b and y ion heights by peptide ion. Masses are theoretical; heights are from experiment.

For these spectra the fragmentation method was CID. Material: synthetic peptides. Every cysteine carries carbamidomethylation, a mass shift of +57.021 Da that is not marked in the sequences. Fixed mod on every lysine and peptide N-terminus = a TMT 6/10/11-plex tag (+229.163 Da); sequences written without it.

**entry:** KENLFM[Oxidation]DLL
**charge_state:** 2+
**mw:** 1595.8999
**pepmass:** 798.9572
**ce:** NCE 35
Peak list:
* m/z:472.302 ab:39 id:b4^2
* m/z:545.837 ab:79 id:b5^2
* m/z:587.428 ab:79 id:b1
* m/z:619.354 ab:105 id:b6^2
* m/z:654.317 ab:26 id:y5
* m/z:676.868 ab:1000 id:b7^2
* m/z:716.471 ab:39 id:b2
* m/z:733.410 ab:395 id:b8^2
* m/z:767.401 ab:724 id:y6
* m/z:830.514 ab:13 id:b3
* m/z:943.598 ab:26 id:b4
* m/z:1090.666 ab:39 id:b5

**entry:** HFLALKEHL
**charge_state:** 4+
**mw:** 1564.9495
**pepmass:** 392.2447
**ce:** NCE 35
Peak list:
* m/z:132.102 ab:30 id:y1
* m/z:184.118 ab:30 id:b1^2
* m/z:257.652 ab:90 id:b2^2
* m/z:269.161 ab:40 id:y2
* m/z:290.187 ab:20 id:y5^3
* m/z:314.194 ab:120 id:b3^2
* m/z:349.713 ab:70 id:b4^2
* m/z:351.560 ab:10 id:y7^3
* m/z:367.229 ab:320 id:b1
* m/z:378.234 ab:110 id:y4^2
* m/z:400.583 ab:20 id:y8^3
* m/z:406.255 ab:30 id:b5^2
* m/z:433.273 ab:220 id:b7^3
* m/z:434.776 ab:110 id:y5^2
* m/z:470.295 ab:1000 id:y6^2
* m/z:478.959 ab:280 id:b8^3
* m/z:514.298 ab:190 id:b2
* m/z:526.837 ab:280 id:y7^2
* m/z:584.884 ab:50 id:b6^2
* m/z:600.371 ab:80 id:y8^2
* m/z:627.382 ab:20 id:b3
* m/z:649.405 ab:180 id:b7^2
* m/z:698.419 ab:20 id:b4

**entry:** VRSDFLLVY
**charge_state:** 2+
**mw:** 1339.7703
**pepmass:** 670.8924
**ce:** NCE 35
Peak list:
* m/z:281.150 ab:40 id:y2
* m/z:329.239 ab:20 id:b1
* m/z:344.203 ab:120 id:b4^2
* m/z:417.737 ab:50 id:b5^2
* m/z:474.279 ab:220 id:b6^2
* m/z:507.318 ab:10 id:y4
* m/z:530.821 ab:920 id:b7^2
* m/z:572.372 ab:10 id:b3
* m/z:580.355 ab:1000 id:b8^2
* m/z:654.386 ab:10 id:y5
* m/z:687.399 ab:70 id:b4
* m/z:834.467 ab:20 id:b5
* m/z:947.551 ab:100 id:b6
* m/z:1012.546 ab:20 id:y8
* m/z:1060.635 ab:240 id:b7
* m/z:1159.704 ab:30 id:b8

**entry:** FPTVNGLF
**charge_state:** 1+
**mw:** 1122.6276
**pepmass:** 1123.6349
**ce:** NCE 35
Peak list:
* m/z:377.239 ab:170 id:b1
* m/z:450.235 ab:10 id:y4
* m/z:474.291 ab:30 id:b2
* m/z:575.339 ab:130 id:b3
* m/z:674.407 ab:210 id:b4
* m/z:747.404 ab:410 id:y7
* m/z:788.450 ab:310 id:b5
* m/z:845.472 ab:330 id:b6
* m/z:958.556 ab:1000 id:b7

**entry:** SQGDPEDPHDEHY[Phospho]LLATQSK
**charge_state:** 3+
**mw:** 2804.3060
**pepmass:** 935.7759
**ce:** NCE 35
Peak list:
* m/z:376.276 ab:50 id:y1
* m/z:445.261 ab:30 id:b2
* m/z:463.308 ab:60 id:y2
* m/z:502.282 ab:10 id:b3
* m/z:591.366 ab:70 id:y3
* m/z:596.775 ab:10 id:b9^2
* m/z:617.309 ab:720 id:b4
* m/z:654.289 ab:20 id:b10^2
* m/z:685.358 ab:30 id:y9^2
* m/z:692.414 ab:180 id:y4
* m/z:718.810 ab:40 id:b11^2
* m/z:749.879 ab:30 id:y10^2
* m/z:763.451 ab:200 id:y5
* m/z:787.339 ab:60 id:b12^2
* m/z:807.392 ab:70 id:y11^2
* m/z:843.405 ab:70 id:b6
* m/z:875.922 ab:260 id:y12^2
* m/z:876.535 ab:230 id:y6
* m/z:908.854 ab:240 id:b13^2
* m/z:924.448 ab:830 id:y13^2
* m/z:958.432 ab:1000 id:b7
* m/z:965.396 ab:90 id:b14^2
* m/z:981.962 ab:60 id:y14^2
* m/z:989.619 ab:100 id:y7
* m/z:1021.938 ab:40 id:b15^2
* m/z:1046.483 ab:160 id:y15^2
* m/z:1055.484 ab:10 id:b8
* m/z:1057.457 ab:110 id:b16^2
* m/z:1095.009 ab:610 id:y16^2
* m/z:1107.981 ab:10 id:b17^2
* m/z:1172.010 ab:40 id:b18^2
* m/z:1192.543 ab:20 id:b9
* m/z:1215.526 ab:30 id:b19^2
* m/z:1232.649 ab:50 id:y8
* m/z:1307.570 ab:60 id:b10
* m/z:1369.708 ab:30 id:y9
* m/z:1436.613 ab:10 id:b11

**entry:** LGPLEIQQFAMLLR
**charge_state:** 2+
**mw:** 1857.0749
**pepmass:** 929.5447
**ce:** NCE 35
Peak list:
* m/z:343.254 ab:286 id:b1
* m/z:400.276 ab:310 id:b2
* m/z:401.287 ab:167 id:y3
* m/z:497.328 ab:48 id:b3
* m/z:532.328 ab:95 id:y4
* m/z:560.321 ab:48 id:y9^2
* m/z:603.365 ab:286 id:y5
* m/z:610.413 ab:214 id:b4
* m/z:624.842 ab:48 id:y10^2
* m/z:681.384 ab:24 id:y11^2
* m/z:739.455 ab:786 id:b5
* m/z:750.433 ab:262 id:y6
* m/z:758.421 ab:48 id:y13^2
* m/z:852.539 ab:548 id:b6
* m/z:878.492 ab:286 id:y7
* m/z:980.598 ab:310 id:b7
* m/z:1006.550 ab:381 id:y8
* m/z:1108.656 ab:310 id:b8
* m/z:1119.634 ab:643 id:y9
* m/z:1248.677 ab:238 id:y10
* m/z:1255.725 ab:119 id:b9
* m/z:1326.762 ab:167 id:b10
* m/z:1361.761 ab:48 id:y11
* m/z:1457.802 ab:167 id:b11
* m/z:1458.814 ab:524 id:y12
* m/z:1515.835 ab:1000 id:y13
* m/z:1570.886 ab:71 id:b12
* m/z:1683.970 ab:262 id:b13

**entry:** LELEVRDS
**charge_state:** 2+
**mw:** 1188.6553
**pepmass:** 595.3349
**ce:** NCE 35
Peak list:
* m/z:343.254 ab:69 id:b1
* m/z:359.690 ab:42 id:y6^2
* m/z:377.178 ab:14 id:y3
* m/z:472.297 ab:236 id:b2
* m/z:476.246 ab:806 id:y4
* m/z:485.300 ab:250 id:b6^2
* m/z:542.814 ab:625 id:b7^2
* m/z:585.381 ab:181 id:b3
* m/z:714.424 ab:1000 id:b4
* m/z:718.373 ab:139 id:y6
* m/z:813.492 ab:139 id:b5
* m/z:847.416 ab:97 id:y7

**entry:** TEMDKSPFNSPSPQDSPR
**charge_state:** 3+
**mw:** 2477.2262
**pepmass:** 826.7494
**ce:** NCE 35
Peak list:
* m/z:272.172 ab:30 id:y2
* m/z:301.648 ab:10 id:y5^2
* m/z:331.218 ab:40 id:b1
* m/z:350.175 ab:10 id:y6^2
* m/z:359.204 ab:530 id:y3
* m/z:442.217 ab:30 id:y8^2
* m/z:460.260 ab:120 id:b2
* m/z:474.231 ab:40 id:y4
* m/z:532.297 ab:130 id:b5^2
* m/z:542.755 ab:10 id:y10^2
* m/z:575.813 ab:240 id:b6^2
* m/z:591.301 ab:60 id:b3
* m/z:602.289 ab:20 id:y5
* m/z:616.289 ab:20 id:y11^2
* m/z:624.339 ab:30 id:b7^2
* m/z:664.815 ab:20 id:y12^2
* m/z:697.873 ab:210 id:b8^2
* m/z:699.342 ab:140 id:y6
* m/z:706.328 ab:780 id:b4
* m/z:708.331 ab:40 id:y13^2
* m/z:754.895 ab:340 id:b9^2
* m/z:786.374 ab:100 id:y7
* m/z:798.411 ab:380 id:b10^2
* m/z:846.937 ab:40 id:b11^2
* m/z:883.427 ab:410 id:y8
* m/z:886.960 ab:1000 id:y14^2
* m/z:890.453 ab:180 id:b12^2
* m/z:938.979 ab:20 id:b13^2
* m/z:944.474 ab:90 id:y15^2
* m/z:970.459 ab:230 id:y9
* m/z:1003.009 ab:100 id:b14^2
* m/z:1009.994 ab:80 id:y16^2
* m/z:1060.522 ab:730 id:b15^2
* m/z:1063.586 ab:40 id:b5
* m/z:1074.515 ab:110 id:y17^2
* m/z:1084.502 ab:140 id:y10
* m/z:1104.038 ab:90 id:b16^2
* m/z:1150.618 ab:90 id:b6
* m/z:1152.565 ab:210 id:b17^2
* m/z:1231.570 ab:30 id:y11
* m/z:1328.623 ab:190 id:y12
* m/z:1394.739 ab:20 id:b8
* m/z:1415.655 ab:90 id:y13
* m/z:1508.782 ab:30 id:b9
* m/z:1595.814 ab:40 id:b10

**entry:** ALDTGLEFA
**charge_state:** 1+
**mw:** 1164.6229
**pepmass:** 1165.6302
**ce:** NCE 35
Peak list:
* m/z:414.291 ab:50 id:b2
* m/z:529.318 ab:410 id:b3
* m/z:630.366 ab:100 id:b4
* m/z:687.387 ab:220 id:b5
* m/z:800.472 ab:390 id:b6
* m/z:865.430 ab:20 id:y8
* m/z:929.514 ab:1000 id:b7
* m/z:1076.583 ab:670 id:b8